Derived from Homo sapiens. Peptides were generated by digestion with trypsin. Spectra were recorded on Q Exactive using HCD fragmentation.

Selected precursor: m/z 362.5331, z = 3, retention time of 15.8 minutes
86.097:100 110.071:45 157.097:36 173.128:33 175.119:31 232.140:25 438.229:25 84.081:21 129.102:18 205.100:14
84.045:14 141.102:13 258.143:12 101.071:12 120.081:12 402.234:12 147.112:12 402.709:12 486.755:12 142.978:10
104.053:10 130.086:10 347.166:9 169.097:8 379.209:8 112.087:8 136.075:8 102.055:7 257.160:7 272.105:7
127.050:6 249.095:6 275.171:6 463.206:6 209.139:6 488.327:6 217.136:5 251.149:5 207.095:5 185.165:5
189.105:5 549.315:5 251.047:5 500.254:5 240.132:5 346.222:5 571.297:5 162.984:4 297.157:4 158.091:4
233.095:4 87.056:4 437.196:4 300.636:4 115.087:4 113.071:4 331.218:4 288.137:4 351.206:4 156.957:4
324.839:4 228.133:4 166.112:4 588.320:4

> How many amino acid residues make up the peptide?
Residues: 10.

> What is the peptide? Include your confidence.
IPACIAGERR (near certain, 99%)

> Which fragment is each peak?
ion	m/z
y1	175.119
y2	331.218
y2^2	166.112
y5	588.320
y6^2	351.206
y7^2	402.709
y8^2	438.229
y9^2	486.755
y9^3	324.839
y1-17	158.091
y4-17	500.254
y5-17	571.297
int PAC	272.105
int ACI	288.137
immonium E-18	84.045
immonium L/I	86.097
immonium E	102.055
immonium R-17	112.087